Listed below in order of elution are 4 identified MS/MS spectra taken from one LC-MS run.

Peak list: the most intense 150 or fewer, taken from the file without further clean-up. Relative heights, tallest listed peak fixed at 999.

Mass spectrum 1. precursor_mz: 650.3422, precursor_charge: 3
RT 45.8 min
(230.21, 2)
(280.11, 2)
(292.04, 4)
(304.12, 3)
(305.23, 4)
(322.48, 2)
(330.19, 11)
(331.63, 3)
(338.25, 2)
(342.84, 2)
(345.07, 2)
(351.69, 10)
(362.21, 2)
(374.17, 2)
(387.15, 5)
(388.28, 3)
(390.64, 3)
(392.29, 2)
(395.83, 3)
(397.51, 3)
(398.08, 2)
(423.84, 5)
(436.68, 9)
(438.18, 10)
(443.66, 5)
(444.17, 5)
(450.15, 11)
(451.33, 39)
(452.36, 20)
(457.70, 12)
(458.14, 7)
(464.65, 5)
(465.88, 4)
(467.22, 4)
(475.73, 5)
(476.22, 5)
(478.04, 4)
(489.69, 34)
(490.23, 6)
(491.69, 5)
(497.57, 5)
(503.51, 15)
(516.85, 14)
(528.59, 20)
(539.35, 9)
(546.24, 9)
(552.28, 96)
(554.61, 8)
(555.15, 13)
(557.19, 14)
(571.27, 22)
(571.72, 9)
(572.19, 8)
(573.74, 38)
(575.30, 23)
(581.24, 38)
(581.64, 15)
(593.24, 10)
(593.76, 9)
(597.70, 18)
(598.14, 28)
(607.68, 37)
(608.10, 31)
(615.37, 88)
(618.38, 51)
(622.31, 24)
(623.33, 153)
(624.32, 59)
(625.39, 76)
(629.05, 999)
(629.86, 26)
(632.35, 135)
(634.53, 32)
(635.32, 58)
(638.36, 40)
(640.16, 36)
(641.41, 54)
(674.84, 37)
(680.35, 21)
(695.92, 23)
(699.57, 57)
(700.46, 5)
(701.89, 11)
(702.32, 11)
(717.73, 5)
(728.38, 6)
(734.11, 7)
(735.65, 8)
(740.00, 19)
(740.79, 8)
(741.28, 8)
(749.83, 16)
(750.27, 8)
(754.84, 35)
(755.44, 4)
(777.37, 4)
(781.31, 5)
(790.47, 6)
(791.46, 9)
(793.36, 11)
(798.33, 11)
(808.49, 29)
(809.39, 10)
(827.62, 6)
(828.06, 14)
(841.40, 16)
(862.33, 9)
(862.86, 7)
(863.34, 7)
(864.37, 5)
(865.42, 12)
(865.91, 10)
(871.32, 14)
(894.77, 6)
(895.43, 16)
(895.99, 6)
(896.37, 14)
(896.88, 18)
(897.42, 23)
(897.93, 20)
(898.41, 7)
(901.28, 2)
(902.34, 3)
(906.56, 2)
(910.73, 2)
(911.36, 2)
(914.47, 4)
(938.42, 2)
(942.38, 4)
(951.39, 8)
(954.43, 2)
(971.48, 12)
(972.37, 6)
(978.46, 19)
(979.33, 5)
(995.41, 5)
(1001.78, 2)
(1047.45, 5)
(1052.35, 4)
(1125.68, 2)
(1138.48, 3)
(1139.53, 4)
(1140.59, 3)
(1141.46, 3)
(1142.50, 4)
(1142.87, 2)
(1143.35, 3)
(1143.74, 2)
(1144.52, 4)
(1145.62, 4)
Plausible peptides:
  [TMTpro]-M[Oxidation]M[Oxidation]LEHYQQTK[TMTpro] 90%
Theoretical neutral mass: 1948.0044 Da
Intensity explained: 12%
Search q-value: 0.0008
Protein's organism: Streptomyces formicae
Residues whose order the peaks leave open: M1-H5
Marked peaks: 451.33 y1+, 489.69 b5++, 552.28 y2+, 581.24 b2-H2O+, 635.32 b7++, 680.35 y3+, 699.57 b8++, 808.49 y4+, 809.39 y4+ isotope

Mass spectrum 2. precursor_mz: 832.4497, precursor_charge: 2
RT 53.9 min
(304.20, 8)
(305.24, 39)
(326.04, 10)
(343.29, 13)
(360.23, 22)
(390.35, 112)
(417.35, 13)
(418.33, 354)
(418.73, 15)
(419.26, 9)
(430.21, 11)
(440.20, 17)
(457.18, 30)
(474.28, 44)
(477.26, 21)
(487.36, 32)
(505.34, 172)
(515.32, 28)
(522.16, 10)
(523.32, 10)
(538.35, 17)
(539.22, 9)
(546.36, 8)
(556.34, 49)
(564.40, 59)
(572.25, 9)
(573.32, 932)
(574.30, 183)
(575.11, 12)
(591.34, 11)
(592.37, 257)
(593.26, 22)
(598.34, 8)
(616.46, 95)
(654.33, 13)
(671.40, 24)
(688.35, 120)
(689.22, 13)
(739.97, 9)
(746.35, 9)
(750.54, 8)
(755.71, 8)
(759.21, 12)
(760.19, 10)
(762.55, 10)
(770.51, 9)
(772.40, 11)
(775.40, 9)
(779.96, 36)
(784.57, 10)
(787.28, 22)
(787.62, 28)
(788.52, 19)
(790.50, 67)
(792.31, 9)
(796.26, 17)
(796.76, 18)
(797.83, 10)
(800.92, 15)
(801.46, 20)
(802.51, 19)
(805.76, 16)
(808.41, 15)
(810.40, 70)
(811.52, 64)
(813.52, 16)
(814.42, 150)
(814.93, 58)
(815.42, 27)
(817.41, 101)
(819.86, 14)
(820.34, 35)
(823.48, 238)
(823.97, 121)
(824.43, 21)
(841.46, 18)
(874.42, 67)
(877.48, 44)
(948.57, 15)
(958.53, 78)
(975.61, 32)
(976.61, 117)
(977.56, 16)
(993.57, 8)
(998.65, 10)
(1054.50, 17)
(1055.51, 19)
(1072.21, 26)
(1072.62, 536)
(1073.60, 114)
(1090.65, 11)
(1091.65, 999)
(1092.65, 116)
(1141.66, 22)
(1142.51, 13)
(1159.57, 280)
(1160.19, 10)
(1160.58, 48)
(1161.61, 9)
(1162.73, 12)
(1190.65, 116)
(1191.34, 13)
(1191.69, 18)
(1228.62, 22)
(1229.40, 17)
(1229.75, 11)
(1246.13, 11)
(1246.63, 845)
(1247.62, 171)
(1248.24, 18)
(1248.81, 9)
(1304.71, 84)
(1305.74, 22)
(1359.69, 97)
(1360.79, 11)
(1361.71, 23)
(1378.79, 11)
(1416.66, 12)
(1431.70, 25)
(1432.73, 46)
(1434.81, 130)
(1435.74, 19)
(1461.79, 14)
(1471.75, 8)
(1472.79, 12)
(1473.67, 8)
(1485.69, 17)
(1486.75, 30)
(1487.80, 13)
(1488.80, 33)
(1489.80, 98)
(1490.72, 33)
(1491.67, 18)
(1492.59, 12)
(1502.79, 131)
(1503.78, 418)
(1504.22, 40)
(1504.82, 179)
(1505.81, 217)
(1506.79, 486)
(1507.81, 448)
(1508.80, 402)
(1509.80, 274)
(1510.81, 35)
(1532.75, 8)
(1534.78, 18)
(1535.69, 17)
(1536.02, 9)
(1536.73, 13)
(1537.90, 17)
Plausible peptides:
  [TMTpro]-LSSPTSVDVNGQR 99%
Theoretical neutral mass: 1662.8862 Da
Intensity explained: 54%
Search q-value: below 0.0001
Protein's organism: Streptomyces formicae
Residues whose order the peaks leave open: none
Marked peaks: 360.23 y3+, 390.35 a1+, 418.33 b1+, 457.18 y4-NH3+, 474.28 y4+, 477.26 a2+, 487.36 b2-H2O+, 505.34 b2+, 556.34 y5-NH3+, 564.40 a3+, 573.32 y5+, 592.37 b3+, 593.26 b3+ isotope, 688.35 y6+, 689.22 y6+ isotope, 787.28 y7+, 790.50 b5+, 823.48 precursor-H2O++, 874.42 y8+, 877.48 b6+, 975.61 y9+, 976.61 b7+, 977.56 b7+ isotope, 1072.62 y10+, 1091.65 b8+, 1092.65 b8+ isotope, 1141.66 y11-H2O+, 1159.57 y11+, 1190.65 b9+, 1228.62 y12-H2O+, 1246.63 y12+, 1247.62 y12+ isotope, 1304.71 b10+, 1305.74 b10+ isotope, 1361.71 b11+, 1489.80 b12+, 1490.72 b12+ isotope

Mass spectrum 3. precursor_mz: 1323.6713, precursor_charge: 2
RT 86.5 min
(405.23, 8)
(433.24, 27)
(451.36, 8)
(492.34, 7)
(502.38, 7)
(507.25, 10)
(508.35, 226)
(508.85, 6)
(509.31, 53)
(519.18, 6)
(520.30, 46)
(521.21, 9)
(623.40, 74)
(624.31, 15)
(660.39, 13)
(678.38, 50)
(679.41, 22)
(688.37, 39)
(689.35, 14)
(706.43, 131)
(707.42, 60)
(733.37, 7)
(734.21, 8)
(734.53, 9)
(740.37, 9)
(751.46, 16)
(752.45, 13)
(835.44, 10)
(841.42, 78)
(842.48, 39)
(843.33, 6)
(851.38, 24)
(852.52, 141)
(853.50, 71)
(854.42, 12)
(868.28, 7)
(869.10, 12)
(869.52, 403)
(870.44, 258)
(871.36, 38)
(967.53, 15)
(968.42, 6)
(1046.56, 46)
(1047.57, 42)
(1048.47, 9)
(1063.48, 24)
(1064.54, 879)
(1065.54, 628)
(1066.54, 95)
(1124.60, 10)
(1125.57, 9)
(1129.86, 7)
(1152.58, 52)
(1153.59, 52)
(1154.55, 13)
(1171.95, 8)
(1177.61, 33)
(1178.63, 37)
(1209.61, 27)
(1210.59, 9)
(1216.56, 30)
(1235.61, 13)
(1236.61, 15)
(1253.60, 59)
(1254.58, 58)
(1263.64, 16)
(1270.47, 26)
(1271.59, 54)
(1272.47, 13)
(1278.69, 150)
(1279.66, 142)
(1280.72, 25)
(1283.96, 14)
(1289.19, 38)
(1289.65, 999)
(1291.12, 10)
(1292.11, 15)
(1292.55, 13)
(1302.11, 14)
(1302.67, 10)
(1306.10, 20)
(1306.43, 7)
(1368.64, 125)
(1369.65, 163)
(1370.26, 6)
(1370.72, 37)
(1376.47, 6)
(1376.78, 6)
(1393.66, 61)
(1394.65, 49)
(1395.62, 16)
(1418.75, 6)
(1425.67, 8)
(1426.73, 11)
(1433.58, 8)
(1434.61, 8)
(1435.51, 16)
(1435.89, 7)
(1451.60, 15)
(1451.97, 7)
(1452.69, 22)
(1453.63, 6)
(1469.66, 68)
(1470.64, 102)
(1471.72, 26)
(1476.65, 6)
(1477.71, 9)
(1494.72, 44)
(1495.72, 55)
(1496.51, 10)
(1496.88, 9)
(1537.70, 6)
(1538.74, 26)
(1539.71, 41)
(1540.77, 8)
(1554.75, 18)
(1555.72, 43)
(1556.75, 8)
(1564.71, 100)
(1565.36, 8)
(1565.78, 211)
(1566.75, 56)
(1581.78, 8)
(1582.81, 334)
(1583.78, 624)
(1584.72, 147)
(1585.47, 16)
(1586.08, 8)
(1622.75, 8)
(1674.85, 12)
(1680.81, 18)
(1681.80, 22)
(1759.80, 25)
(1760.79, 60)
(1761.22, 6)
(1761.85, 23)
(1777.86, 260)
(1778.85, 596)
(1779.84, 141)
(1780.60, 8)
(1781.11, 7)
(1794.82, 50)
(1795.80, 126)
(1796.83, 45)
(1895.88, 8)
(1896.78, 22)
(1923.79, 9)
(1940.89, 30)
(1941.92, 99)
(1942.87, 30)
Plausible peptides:
  [TMTpro]-GASWYPWTDTIPDTQDGK[TMTpro] 99%
Theoretical neutral mass: 2645.3259 Da
Intensity explained: 53%
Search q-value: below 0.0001
Protein's organism: Streptomyces formicae
Residues whose order the peaks leave open: G1-A2, P6-W7, P12-D13, T14-Q15, G17-K18
Marked peaks: 433.24 b2+, 508.35 y2+, 520.30 b3+, 521.21 b3+ isotope, 623.40 y3+, 624.31 y3+ isotope, 678.38 a4+, 688.37 b4-H2O+, 689.35 b4-H2O+ isotope, 706.43 b4+, 707.42 b4+ isotope, 841.42 a5+, 851.38 b5-H2O+, 852.52 y5+, 853.50 y5+ isotope, 869.52 b5+, 870.44 b5+ isotope, 1046.56 y7-H2O+, 1064.54 y7+, 1065.54 y7+ isotope, 1152.58 b7+, 1177.61 y8+, 1253.60 b8+, 1254.58 b8+ isotope, 1278.69 y9+, 1279.66 y9+ isotope, 1368.64 b9+, 1393.66 y10+, 1394.65 y10+ isotope, 1452.69 b10-NH3+, 1453.63 b10-NH3+ isotope, 1469.66 b10+, 1494.72 y11+, 1564.71 b11-H2O+, 1565.78 b11-NH3+, 1566.75 b11-NH3+ isotope, 1582.81 b11+, 1759.80 y13-H2O+, 1760.79 y13-NH3+, 1777.86 y13+, 1794.82 b13+, 1940.89 y14+

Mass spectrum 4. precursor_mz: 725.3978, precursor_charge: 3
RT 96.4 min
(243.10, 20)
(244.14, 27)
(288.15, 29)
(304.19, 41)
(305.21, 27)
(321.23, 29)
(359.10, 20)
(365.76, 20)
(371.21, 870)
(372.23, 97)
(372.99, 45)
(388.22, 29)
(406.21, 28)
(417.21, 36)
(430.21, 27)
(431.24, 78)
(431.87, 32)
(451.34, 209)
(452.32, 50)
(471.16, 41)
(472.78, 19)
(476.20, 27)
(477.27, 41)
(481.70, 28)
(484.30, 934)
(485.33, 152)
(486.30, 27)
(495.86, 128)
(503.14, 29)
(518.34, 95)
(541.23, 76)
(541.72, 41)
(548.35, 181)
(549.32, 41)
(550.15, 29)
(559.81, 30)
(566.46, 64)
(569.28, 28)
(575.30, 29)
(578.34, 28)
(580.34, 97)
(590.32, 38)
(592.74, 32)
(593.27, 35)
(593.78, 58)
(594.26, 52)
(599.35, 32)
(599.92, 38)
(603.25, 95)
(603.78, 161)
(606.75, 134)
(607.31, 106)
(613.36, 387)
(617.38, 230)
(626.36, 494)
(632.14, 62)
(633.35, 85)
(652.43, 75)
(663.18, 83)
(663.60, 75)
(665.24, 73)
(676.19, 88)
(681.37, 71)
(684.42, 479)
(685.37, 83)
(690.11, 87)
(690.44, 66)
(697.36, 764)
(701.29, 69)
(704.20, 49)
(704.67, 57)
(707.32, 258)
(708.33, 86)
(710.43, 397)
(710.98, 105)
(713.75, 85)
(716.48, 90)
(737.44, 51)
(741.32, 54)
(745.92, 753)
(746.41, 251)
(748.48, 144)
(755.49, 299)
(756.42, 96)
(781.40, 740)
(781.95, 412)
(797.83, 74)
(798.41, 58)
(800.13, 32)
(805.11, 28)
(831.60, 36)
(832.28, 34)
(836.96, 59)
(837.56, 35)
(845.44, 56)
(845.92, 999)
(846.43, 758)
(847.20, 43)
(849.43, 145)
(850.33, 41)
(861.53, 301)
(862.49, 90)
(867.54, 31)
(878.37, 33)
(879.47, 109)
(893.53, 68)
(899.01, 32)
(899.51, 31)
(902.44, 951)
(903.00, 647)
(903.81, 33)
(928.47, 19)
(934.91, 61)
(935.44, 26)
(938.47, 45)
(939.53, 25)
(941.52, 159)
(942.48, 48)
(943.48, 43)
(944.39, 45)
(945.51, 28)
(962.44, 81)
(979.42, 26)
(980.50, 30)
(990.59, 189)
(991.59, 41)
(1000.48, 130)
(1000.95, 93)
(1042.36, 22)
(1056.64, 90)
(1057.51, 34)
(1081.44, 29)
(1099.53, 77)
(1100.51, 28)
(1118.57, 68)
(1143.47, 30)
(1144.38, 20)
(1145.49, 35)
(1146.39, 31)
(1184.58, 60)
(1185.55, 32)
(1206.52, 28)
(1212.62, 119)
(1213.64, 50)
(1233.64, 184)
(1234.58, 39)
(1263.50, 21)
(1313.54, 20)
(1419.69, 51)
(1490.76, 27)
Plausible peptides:
  [TMTpro]-SGVSLLEQDWAAELPVR 99%
Theoretical neutral mass: 2173.1704 Da
Intensity explained: 51%
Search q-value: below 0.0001
Protein's organism: Streptomyces formicae
Residues whose order the peaks leave open: S1-V3, S4-L5, P15-V16
Marked peaks: 371.21 y3+, 372.23 y3+ isotope, 484.30 y4+, 485.33 y4+ isotope, 495.86 b7++, 548.35 b3+, 549.32 b3+ isotope, 613.36 y5+, 617.38 b4-H2O+ or b9++, 684.42 y6+, 685.37 y6+ isotope, 710.43 b10++, 713.75 y12++, 745.92 b11++, 748.48 b5+, 755.49 y7+, 756.42 y7+ isotope, 781.40 b12++, 845.92 b13++, 861.53 b6+, 862.49 b6+ isotope, 902.44 b14++, 941.52 y8+, 942.48 y8+ isotope, 990.59 b7+, 1000.48 b16++, 1056.64 y9+, 1057.51 y9+ isotope, 1118.57 b8+, 1184.58 y10+, 1185.55 y10+ isotope, 1233.64 b9+, 1234.58 b9+ isotope, 1419.69 b10+, 1490.76 b11+

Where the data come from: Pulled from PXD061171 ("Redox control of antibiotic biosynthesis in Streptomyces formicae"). Derived from Streptomyces formicae. Sample details: material: whole-cell biomass; medium: SFM agar; time: 5 days growth. The protease used was trypsin. Note that the data were acquired on Orbitrap Eclipse with CID fragmentation. Fragment tolerance: 0.5 m/z.